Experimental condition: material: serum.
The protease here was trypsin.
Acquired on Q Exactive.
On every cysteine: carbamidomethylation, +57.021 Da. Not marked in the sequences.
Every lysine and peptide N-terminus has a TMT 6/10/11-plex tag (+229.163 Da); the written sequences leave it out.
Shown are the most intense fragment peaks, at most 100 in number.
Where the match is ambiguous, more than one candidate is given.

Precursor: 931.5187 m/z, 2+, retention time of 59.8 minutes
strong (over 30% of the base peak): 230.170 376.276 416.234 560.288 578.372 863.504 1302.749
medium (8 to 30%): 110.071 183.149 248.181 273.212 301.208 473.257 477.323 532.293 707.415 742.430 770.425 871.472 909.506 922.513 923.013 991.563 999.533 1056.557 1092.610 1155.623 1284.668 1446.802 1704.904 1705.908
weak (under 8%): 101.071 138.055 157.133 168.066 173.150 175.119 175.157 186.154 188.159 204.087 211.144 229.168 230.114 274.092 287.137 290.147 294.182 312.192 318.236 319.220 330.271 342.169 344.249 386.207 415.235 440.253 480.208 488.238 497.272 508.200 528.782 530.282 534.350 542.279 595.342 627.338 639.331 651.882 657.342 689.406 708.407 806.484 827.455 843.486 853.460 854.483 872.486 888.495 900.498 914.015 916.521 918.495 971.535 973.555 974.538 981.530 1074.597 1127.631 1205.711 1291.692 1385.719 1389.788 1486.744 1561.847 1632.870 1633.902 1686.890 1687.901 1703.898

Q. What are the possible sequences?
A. ADGSPITQGVETTK
Est. probability: 0.99

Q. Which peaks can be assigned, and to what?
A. 230.170 = intact tag, 416.234 = b2, 560.288 = b4, 376.276 = y1, 578.372 = y3, 863.504 = y6, 1302.749 = y10, 532.293 = a4, 770.425 = b6, 1092.610 = y8, 707.415 = y4, 477.323 = y2, 923.013 = parent-NH3²⁺, 301.208 = b1, 1446.802 = y12, 473.257 = b3, 922.513 = parent-H2O²⁺, 999.533 = b8, 742.430 = a6, 871.472 = b7, 273.212 = a1, 1284.668 = b11, 991.563 = y7, 1056.557 = b9, 1155.623 = b10, 183.149 = PI-CO internal, 806.484 = y5, 974.538 = y7-NH3, 853.460 = b7-H2O, 971.535 = a8, 542.279 = b4-H2O, 1127.631 = a10, 657.342 = b5, 639.331 = b5-H2O, 1389.788 = y11, 1385.719 = b12, 312.192 = PIT internal, 651.882 = y10²⁺, 230.114 = TQ internal, 440.253 = PITQ internal, 981.530 = b8-H2O, 211.144 = PI internal, 497.272 = PITQG internal, 1074.597 = y8-H2O, 294.182 = PIT-H2O internal, 386.207 = TQGV internal, 287.137 = TQG internal, 689.406 = y4-H2O, 973.555 = y7-H2O, 101.071 = imm. Q

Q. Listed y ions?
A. y1, y2, y3, y4, y5, y6, y7, y8, y10, y11 and y12.

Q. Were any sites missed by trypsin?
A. Zero missed sites.

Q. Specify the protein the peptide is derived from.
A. Ig-like domain-containing protein (A0A8C0Z0Z9), residues 68 to 81 (other genes whose proteins hold it: 1).

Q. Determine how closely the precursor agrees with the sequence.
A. Calc. m/z 931.5172, error +1.6 ppm.